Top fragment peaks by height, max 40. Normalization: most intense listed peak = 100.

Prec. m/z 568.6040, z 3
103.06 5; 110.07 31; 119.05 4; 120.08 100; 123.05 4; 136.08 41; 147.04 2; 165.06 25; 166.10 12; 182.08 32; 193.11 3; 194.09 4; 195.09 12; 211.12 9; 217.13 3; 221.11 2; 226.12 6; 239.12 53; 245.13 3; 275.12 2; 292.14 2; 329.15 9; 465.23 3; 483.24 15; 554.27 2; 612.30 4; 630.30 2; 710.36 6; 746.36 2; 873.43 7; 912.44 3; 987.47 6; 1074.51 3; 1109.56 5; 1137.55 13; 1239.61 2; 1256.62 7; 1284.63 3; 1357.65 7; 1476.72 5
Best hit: HTPFFSNYRPQFY (near certain, 99%)
Modified residues: none
Chemical formula: C83H106N20O20
Calculated mass: 1702.7892 Da
Share of listed intensity explained: 75%
Cleavages seen: 9 of 12
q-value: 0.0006
Taxon: Bacillus subtilis
Cleavage: one end was not made by the enzyme
Annotated peaks: {"110.07": "immonium H", "120.08": "immonium F", "136.08": "immonium Y", "182.08": "y1", "211.12": "a2", "217.13": "internal PF-CO", "221.11": "b2-H2O", "226.12": "internal PQ", "239.12": "b2", "245.13": "internal PF", "329.15": "y2", "465.23": "b4-H2O", "483.24": "b4", "554.27": "y4", "612.30": "b5-H2O", "630.30": "b5", "710.36": "y5", "873.43": "y6", "987.47": "y7", "1074.51": "y8", "1357.65": "b11-H2O"}

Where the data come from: Sample organism: Bacillus subtilis subsp. subtilis str. 168. Sample conditions: strain: 168. Digest: trypsin. Instrument of acquisition: Q Exactive.